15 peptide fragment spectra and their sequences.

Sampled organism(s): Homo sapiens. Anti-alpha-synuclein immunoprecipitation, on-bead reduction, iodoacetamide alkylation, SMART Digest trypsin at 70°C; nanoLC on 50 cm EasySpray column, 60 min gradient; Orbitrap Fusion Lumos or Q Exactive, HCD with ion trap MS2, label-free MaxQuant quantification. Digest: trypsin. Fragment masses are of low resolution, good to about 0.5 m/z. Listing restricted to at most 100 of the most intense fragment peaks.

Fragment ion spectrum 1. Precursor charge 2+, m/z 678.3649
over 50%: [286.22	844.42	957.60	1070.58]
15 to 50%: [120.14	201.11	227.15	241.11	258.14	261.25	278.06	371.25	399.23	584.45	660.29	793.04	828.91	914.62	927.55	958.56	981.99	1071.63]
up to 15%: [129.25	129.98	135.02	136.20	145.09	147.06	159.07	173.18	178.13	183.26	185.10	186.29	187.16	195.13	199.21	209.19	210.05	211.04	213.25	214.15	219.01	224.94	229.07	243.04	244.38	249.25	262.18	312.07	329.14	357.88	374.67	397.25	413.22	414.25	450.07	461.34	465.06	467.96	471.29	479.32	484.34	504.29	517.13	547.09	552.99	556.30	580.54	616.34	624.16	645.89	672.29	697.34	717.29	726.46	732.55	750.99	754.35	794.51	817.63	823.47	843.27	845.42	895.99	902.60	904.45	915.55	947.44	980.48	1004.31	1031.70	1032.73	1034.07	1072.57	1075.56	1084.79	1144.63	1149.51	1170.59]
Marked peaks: 147.06 y1, 261.25 y2, 616.34 y5, 844.42 y6, 957.60 y7, 479.32 y7 2+, 1070.58 y8, 173.18 b2, 286.22 b3, 399.23 b4, 145.09 a2, 258.14 a3, 371.25 a4, 484.34 a5, 845.42 y6 isotope, 958.56 y7 isotope, 1071.63 y8 isotope
Candidate: DGIILC[+125.0477]ELINK
Probability: 0.90
Competing matches: none found

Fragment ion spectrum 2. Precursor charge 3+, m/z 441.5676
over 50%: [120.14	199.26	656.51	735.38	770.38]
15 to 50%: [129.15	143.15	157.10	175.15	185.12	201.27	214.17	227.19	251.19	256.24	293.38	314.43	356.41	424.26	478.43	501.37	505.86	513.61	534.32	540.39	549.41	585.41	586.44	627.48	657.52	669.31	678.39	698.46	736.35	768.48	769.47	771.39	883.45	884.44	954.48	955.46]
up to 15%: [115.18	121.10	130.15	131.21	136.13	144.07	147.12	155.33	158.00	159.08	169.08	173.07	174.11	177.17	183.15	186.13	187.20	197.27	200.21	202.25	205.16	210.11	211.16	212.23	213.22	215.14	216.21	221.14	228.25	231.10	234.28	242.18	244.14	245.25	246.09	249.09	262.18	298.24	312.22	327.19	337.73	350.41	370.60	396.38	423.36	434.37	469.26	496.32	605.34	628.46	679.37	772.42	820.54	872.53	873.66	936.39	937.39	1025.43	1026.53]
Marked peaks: 175.15 y1, 312.22 y2, 669.31 y4, 770.38 y5, 883.45 y6, 954.48 y7, 1025.43 y8, 513.61 y8 2+, 605.34 y10 2+, 227.19 b2, 298.24 b3, 221.14 b5 2+, 199.26 a2, 771.39 y5 isotope, 884.44 y6 isotope, 955.46 y7 isotope, 1026.53 y8 isotope
Candidate: ILAAALTEC[+125.0477]HR
Probability: 0.90
Competing matches: none found

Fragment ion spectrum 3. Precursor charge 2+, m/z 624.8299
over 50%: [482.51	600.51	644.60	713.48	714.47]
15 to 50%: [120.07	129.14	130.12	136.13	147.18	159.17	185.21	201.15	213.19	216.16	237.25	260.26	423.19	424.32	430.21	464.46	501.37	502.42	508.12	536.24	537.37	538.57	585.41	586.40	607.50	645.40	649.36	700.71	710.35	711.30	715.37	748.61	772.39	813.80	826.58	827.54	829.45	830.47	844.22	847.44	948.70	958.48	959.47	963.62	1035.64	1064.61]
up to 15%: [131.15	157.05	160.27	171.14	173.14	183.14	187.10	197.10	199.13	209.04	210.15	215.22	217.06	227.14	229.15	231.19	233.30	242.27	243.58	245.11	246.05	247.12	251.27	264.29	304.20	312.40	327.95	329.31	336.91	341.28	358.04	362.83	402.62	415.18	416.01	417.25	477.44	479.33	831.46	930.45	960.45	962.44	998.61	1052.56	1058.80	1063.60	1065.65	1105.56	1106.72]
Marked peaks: 329.31 y3, 430.21 y4, 501.37 y5, 251.27 y5 2+, 600.51 y6, 713.48 y7, 826.58 y8, 963.62 y9, 482.51 y9 2+, 423.19 b3, 536.24 b4, 649.36 b5, 157.05 y1-H2O, 215.22 y2-NH3, 242.27 y5-H2O 2+, 424.32 b3 isotope, 502.42 y5 isotope, 827.54 y8 isotope
Candidate: GC[+125.0477]HLLVATPGR
Probability: 0.90
Competing matches: none found

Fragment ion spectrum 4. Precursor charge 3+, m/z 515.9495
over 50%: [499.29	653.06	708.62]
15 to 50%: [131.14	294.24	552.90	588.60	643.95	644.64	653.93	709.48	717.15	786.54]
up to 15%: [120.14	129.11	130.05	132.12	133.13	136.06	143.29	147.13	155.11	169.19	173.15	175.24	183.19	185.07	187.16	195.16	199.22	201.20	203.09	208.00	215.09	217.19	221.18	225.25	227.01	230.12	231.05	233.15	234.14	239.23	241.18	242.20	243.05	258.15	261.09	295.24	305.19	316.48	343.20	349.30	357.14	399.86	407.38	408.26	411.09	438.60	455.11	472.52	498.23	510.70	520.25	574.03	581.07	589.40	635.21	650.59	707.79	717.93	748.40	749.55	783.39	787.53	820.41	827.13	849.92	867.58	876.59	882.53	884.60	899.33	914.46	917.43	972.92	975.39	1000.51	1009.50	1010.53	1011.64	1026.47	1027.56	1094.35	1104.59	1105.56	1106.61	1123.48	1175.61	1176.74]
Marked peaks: 147.13 y1, 294.24 y2, 407.38 y3, 520.25 y4, 748.40 y6, 876.59 y7, 1104.59 y8, 552.90 y8 2+, 1175.61 y9, 588.60 y9 2+, 653.06 y10 2+, 717.15 y11 2+, 242.20 b2, 399.86 b6 2+, 1026.47 b8, 129.11 y1-H2O, 643.95 y10-H2O 2+, 343.20 a3, 120.14 Imm-F, 749.55 y6 isotope, 1027.56 b8 isotope, 1176.74 y9 isotope
Candidate: LQEAC[+125.0477]KDILLFK
Probability: 0.90
Competing matches: none found

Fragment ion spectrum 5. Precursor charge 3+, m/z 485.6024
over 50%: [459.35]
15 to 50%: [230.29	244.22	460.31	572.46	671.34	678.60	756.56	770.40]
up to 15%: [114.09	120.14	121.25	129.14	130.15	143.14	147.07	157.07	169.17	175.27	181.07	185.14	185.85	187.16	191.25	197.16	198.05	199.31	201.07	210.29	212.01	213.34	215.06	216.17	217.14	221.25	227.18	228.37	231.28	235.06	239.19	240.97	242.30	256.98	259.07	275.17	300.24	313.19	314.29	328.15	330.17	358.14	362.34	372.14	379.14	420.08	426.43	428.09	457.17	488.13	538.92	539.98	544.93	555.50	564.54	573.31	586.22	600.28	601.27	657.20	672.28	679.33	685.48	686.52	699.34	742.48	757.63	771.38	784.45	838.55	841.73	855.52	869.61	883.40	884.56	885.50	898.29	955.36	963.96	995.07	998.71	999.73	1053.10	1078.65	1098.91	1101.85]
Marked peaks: 147.07 y1, 275.17 y2, 362.34 y3, 459.35 y4, 230.29 y4 2+, 572.46 y5, 685.48 y6, 756.56 y7, 869.61 y8, 998.71 y9, 564.54 y10 2+, 678.60 y11 2+, 328.15 b2, 457.17 b3, 586.22 b4, 699.34 b5, 770.40 b6, 883.40 b7, 129.14 y1-H2O, 300.24 a2, 671.34 a5, 555.50 y10-H2O 2+ or y5-NH3, 460.31 y4 isotope, 573.31 y5 isotope, 757.63 y7 isotope, 771.38 b6 isotope, 884.56 b7 isotope, 999.73 y9 isotope
Candidate: VC[+125.0477]EEIAIIPSKK
Probability: 0.90
Competing matches: none found

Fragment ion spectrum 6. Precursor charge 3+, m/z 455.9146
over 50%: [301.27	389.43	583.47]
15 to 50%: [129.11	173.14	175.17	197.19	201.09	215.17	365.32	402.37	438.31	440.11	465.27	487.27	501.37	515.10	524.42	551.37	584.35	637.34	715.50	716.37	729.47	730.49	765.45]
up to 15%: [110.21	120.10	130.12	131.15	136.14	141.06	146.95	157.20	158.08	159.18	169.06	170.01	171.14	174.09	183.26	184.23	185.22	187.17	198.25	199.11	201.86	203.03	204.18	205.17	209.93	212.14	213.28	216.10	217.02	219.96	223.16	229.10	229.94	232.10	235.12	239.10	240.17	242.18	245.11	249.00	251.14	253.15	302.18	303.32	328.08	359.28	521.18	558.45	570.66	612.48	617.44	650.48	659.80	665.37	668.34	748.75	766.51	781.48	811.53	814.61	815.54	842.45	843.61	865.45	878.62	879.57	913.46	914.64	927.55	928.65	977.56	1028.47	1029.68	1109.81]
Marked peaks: 175.17 y1, 303.32 y2, 402.37 y3, 501.37 y4, 729.47 y5, 365.32 y5 2+, 842.45 y6, 913.46 y7, 515.10 y8 2+, 583.47 y9 2+, 389.43 y9 3+, 201.09 b2, 524.42 b5, 637.34 b6, 865.45 b7, 157.20 y1-H2O, 173.14 a2, 110.21 Imm-H, 914.64 y7 isotope
Candidate: SLHDALC[+125.0477]VVKR
Probability: 0.90
Competing matches: none found

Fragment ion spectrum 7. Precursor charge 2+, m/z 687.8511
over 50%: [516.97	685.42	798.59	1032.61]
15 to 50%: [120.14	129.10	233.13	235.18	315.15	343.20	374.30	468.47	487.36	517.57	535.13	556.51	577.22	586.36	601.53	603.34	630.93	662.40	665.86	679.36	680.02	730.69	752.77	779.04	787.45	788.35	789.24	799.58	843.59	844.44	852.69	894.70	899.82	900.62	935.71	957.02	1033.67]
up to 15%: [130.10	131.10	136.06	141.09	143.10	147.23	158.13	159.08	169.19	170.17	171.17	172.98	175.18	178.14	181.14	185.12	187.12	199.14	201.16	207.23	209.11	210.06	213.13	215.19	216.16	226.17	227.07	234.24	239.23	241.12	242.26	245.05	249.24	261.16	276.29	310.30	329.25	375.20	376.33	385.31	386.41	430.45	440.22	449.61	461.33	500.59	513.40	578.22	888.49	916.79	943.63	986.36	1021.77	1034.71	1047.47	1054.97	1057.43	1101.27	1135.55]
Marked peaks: 175.18 y1, 329.25 y3, 487.36 y5, 586.36 y6, 685.42 y7, 798.59 y8, 468.47 y9 2+, 1032.61 y10, 516.97 y10 2+, 630.93 y11 2+, 440.22 b3, 577.22 b4, 789.24 b6, 888.49 b7, 158.13 y1-NH3, 215.19 y2-NH3, 315.15 a2, 343.20 b2 or y7 2+, 578.22 b4 isotope, 799.58 y8 isotope, 1033.67 y10 isotope
Candidate: NC[+125.0477]PHIVVGTPGR
Probability: 0.90
Competing matches: none found

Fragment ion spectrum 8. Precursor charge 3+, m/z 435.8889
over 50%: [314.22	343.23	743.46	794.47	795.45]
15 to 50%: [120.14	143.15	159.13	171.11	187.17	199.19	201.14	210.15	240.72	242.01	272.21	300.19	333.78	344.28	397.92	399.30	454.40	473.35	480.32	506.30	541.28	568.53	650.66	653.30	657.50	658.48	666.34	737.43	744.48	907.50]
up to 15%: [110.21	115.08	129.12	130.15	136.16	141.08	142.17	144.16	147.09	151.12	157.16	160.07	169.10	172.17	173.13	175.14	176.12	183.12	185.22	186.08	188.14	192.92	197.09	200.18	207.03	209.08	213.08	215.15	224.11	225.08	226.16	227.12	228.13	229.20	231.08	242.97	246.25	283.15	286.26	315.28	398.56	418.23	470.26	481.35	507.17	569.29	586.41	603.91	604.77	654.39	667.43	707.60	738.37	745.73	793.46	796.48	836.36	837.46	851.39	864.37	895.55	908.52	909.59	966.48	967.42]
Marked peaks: 175.14 y1, 246.25 y2, 343.23 y3, 480.32 y4, 240.72 y4 2+, 666.34 y5, 333.78 y5 2+, 737.43 y6, 794.47 y7, 397.92 y7 2+, 907.50 y8, 454.40 y8 2+, 568.53 y9 2+, 603.91 y10 2+, 171.11 b2, 399.30 b3, 157.16 y1-H2O, 228.13 y2-H2O, 473.35 b8-H2O 2+, 143.15 a2, 110.21 Imm-H, 159.13 Imm-W, 481.35 y4 isotope, 667.43 y5 isotope, 795.45 y7 isotope, 908.52 y8 isotope
Candidate: VAC[+125.0477]IGAWHPAR
Probability: 0.90
Competing matches: none found

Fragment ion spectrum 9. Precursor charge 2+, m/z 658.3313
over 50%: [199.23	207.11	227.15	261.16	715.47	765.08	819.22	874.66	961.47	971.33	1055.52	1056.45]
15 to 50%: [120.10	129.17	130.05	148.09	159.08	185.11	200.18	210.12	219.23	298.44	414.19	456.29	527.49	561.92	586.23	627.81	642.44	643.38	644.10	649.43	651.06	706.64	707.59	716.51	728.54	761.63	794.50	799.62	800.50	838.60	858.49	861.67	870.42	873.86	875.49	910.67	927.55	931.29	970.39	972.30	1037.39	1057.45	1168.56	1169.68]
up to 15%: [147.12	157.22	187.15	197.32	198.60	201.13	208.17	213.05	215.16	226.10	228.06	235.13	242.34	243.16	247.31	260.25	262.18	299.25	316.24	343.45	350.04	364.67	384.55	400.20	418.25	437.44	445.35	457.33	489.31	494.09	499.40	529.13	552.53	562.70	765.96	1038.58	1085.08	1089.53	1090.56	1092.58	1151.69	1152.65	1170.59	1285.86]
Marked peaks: 148.09 y1, 261.16 y2, 242.34 b2, 456.29 b4, 527.49 b5, 642.44 b6, 870.42 b7, 927.55 b8, 1055.52 b9, 1168.56 b10, 1151.69 b10-NH3, 499.40 a5, 649.43 precursor-H2O 2+, 457.33 b4 isotope, 1056.45 b9 isotope
Candidate: KITIADC[+125.0477]GQLE
Probability: 0.90
Competing matches: none found

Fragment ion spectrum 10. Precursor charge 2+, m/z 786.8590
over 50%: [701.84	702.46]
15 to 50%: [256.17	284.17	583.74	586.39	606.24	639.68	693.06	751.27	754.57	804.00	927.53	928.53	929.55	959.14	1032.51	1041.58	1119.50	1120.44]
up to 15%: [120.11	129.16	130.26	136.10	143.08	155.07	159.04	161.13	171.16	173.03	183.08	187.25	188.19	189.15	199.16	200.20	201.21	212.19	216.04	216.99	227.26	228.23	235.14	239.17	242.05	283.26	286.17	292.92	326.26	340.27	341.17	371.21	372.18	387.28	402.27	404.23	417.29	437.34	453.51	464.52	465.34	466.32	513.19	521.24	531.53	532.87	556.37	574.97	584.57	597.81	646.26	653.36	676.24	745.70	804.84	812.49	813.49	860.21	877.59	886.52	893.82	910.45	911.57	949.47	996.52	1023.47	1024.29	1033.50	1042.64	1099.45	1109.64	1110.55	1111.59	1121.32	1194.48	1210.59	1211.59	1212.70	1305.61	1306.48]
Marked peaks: 402.27 y3, 531.53 y4, 646.26 y5, 1032.51 y8, 1119.50 y9, 1305.61 y10, 653.36 y10 2+, 701.84 y11 2+, 171.16 b2, 927.53 b8, 286.17 y2-NH3, 751.27 b6-H2O, 143.08 a2, 159.04 Imm-W, 1033.50 y8 isotope, 1120.44 y9 isotope, 1306.48 y10 isotope
Candidate: GLPWSC[+125.0477]SADEVQR
Probability: 0.90
Competing matches: none found

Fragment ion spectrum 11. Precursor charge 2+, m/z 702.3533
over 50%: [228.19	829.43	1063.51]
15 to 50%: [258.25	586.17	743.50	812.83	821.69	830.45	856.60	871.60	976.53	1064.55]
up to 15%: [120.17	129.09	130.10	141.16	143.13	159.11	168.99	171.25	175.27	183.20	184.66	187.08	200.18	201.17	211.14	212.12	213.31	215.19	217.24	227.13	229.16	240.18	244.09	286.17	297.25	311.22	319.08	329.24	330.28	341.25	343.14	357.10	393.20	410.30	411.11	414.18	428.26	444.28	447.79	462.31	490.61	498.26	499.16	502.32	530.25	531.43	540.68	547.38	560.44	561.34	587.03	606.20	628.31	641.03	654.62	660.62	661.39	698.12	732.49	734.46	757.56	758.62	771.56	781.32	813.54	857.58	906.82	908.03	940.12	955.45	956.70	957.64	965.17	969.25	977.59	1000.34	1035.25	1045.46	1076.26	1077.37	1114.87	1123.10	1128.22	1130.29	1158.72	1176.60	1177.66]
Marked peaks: 560.44 y4, 661.39 y5, 829.43 y7, 976.53 y8, 1063.51 y9, 1176.60 y10, 228.19 b2, 341.25 b3, 428.26 b4, 743.50 b7, 258.25 y2-NH3, 1045.46 y9-H2O, 211.14 b2-NH3, 410.30 b4-H2O, 200.18 a2, 547.38 a5, 120.17 Imm-F, 830.45 y7 isotope, 977.59 y8 isotope, 1064.55 y9 isotope, 1177.66 y10 isotope
Candidate: LNISFPATGC[+125.0477]QK
Probability: 0.90
Competing matches: none found

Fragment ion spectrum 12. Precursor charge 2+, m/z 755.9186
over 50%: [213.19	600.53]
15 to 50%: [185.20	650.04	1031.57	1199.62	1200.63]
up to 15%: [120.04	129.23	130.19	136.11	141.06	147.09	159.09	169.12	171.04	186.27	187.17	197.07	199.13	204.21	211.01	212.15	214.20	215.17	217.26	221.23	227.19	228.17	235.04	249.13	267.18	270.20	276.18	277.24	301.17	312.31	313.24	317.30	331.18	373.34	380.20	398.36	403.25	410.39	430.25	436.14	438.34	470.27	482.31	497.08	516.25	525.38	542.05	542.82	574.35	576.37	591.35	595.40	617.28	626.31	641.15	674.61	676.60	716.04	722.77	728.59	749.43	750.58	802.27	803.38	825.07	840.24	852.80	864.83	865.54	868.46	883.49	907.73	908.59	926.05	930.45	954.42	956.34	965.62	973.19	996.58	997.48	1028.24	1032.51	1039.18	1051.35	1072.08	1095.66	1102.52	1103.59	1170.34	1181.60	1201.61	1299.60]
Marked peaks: 147.09 y1, 204.21 y2, 317.30 y3, 430.25 y4, 574.35 y6, 930.45 y8, 1031.57 y9, 516.25 y9 2+, 1102.52 y10, 1199.62 y11, 600.53 y11 2+, 650.04 y12 2+, 213.19 b2, 312.31 b3, 1181.60 y11-H2O, 591.35 y11-H2O 2+, 185.20 a2, 1032.51 y9 isotope, 1200.63 y11 isotope
Candidate: LVVPATQC[+125.0477]GSLIGK
Probability: 0.90
Competing matches: none found

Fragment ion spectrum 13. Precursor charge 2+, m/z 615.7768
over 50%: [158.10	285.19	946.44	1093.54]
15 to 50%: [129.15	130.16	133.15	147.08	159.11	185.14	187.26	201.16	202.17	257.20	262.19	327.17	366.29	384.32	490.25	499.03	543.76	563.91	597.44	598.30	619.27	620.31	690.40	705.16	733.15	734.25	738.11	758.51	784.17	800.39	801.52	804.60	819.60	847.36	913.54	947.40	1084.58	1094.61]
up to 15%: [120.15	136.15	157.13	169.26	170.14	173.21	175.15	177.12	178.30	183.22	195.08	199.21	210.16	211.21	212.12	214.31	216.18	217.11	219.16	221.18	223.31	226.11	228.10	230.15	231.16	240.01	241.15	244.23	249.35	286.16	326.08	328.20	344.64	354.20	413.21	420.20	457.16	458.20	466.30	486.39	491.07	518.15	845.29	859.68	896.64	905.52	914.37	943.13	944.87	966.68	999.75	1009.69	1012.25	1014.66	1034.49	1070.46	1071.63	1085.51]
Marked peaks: 147.08 y1, 262.19 y2, 490.25 y3, 619.27 y4, 734.25 y5, 847.36 y6, 946.44 y7, 1093.54 y8, 285.19 b2, 384.32 b3, 129.15 y1-H2O, 366.29 b3-H2O, 257.20 a2, 120.15 Imm-F, 947.40 y7 isotope, 1094.61 y8 isotope
Candidate: HFVLDEC[+125.0477]DK
Probability: 0.90
Competing matches: none found

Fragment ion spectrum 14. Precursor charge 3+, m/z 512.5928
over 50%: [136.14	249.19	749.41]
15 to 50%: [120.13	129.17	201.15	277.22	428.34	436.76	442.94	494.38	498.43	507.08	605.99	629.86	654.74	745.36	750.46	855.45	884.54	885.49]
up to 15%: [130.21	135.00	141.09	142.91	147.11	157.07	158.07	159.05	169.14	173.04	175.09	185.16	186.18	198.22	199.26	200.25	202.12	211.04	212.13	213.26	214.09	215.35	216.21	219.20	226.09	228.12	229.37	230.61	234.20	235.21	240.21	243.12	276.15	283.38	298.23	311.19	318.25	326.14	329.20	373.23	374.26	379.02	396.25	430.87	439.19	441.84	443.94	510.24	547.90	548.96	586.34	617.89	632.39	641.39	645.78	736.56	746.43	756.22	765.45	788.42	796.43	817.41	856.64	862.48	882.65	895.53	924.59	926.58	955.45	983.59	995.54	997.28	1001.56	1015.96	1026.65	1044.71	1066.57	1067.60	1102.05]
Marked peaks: 147.11 y1, 318.25 y3, 632.39 y6, 745.36 y7, 373.23 y7 2+, 441.84 y8 2+, 983.59 y9, 548.96 y10 2+, 605.99 y11 2+, 654.74 y12 2+, 436.76 y12 3+, 326.14 b2, 396.25 b6 2+, 510.24 b8 2+, 129.17 y1-H2O, 201.15 a1, 746.43 y7 isotope
Candidate: C[+125.0477]PNLTHLNLSGNK
Probability: 0.90
Competing matches: none found

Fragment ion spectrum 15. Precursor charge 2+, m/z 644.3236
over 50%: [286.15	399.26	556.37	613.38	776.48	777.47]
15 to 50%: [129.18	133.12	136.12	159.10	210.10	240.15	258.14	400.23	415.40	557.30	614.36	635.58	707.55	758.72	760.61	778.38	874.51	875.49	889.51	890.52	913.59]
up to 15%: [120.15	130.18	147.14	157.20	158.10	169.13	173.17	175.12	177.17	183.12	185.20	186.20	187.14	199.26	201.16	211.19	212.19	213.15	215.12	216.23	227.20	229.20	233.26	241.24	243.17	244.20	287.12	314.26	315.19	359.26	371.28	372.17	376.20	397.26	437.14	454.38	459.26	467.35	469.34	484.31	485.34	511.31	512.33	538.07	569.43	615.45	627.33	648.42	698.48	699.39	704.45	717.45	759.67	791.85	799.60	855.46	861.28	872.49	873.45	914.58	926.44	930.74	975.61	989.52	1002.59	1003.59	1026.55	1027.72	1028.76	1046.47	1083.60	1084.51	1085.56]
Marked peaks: 147.14 y1, 459.26 y5, 556.37 y6, 613.38 y7, 776.48 y8, 889.51 y9, 1002.59 y10, 286.15 b2, 399.26 b3, 512.33 b4, 926.44 b8, 129.18 y1-H2O, 187.14 y2-NH3, 872.49 y9-NH3, 258.14 a2, 371.28 a3, 484.31 a4, 635.58 precursor-H2O 2+, 136.12 Imm-Y, 614.36 y7 isotope, 777.47 y8 isotope, 890.52 y9 isotope
Candidate: GC[+125.0477]LLYGPPGTGK
Probability: 0.90
Competing matches: none found